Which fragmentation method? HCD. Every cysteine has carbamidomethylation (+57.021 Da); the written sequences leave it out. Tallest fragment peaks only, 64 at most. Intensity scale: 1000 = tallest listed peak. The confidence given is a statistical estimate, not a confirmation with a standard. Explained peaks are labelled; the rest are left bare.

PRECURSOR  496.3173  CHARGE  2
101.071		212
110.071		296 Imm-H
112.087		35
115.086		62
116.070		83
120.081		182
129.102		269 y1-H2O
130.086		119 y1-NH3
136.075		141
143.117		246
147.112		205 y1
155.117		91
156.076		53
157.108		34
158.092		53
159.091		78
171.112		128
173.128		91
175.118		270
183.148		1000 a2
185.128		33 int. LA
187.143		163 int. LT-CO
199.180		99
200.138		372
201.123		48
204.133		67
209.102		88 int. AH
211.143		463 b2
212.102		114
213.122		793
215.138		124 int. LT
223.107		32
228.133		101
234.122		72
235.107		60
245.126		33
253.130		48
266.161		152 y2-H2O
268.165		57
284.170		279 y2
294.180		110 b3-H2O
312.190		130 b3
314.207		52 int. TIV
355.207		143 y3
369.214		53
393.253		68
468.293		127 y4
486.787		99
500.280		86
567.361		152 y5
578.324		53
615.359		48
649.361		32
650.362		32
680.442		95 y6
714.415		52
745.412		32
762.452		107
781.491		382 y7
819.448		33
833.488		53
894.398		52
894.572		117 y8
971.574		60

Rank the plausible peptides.
PLTIVLAHK
Confidence: 0.99

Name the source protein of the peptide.
S-adenosylmethionine synthase isoform type-2 (MAT2A, P31153), residues 151 to 159.